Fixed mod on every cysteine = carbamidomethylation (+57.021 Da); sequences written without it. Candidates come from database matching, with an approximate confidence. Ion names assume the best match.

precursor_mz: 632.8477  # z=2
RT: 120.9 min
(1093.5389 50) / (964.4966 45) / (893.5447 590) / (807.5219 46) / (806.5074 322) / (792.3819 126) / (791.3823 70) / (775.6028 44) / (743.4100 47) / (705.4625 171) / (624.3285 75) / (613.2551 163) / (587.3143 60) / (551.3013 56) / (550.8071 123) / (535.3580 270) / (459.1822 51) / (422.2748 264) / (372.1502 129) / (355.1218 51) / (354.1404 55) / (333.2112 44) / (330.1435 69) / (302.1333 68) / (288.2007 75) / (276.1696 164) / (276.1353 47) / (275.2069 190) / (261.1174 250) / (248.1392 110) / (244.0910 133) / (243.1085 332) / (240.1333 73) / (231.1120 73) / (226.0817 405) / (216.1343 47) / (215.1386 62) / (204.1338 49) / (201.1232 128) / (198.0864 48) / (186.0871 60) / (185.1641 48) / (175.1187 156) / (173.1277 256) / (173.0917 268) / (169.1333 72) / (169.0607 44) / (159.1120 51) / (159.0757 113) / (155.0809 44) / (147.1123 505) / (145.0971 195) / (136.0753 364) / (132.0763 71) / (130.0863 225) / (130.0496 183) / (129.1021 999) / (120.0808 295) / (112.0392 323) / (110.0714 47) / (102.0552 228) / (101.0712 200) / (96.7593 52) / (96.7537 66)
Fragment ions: 147.1123 -> y1, 275.2069 -> y2, 422.2748 -> y3, 535.3580 -> y4, 705.4625 -> y6, 806.5074 -> y7, 893.5447 -> y8, 130.0496 -> b1, 244.0910 -> b2, 372.1502 -> b3, 459.1822 -> b4, 129.1021 -> y1-H2O, 130.0863 -> y1-NH3, 226.0817 -> b2-H2O, 354.1404 -> b3-H2O, 355.1218 -> b3-NH3, 613.2551 -> b6-H2O, 102.0552 -> a1, 624.3285 -> prec-NH3 2+, 145.0971 -> internal-TA-CO, 155.0809 -> internal-TA-H2O, 173.0917 -> internal-TA, 243.1085 -> internal-NQ, 276.1696 -> internal-FK, 101.0712 -> immonium Q, 120.0808 -> immonium F
Leading candidate: (ac)-SNQSTAVLFKK
Confidence in the match: almost certain, 99%
Close rivals: nothing close
Modifications: acetylation on the N-terminus
Elemental formula: C56H93N15O18
Error: -1.1 ppm
Bonds covered: 9 of 10
From protein: Guanine nucleotide-binding protein subunit gamma (A0A3S8RDA5)
Location: 2-12
Observed mass: 1263.681 Da

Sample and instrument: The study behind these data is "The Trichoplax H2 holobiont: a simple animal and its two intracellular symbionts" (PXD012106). The sample under study is from Trichoplax sp. H2. Recorded for this sample: material: whole animals. Proteins were cut into peptides with trypsin. Acquisition details: instrument Q Exactive, fragmentation HCD.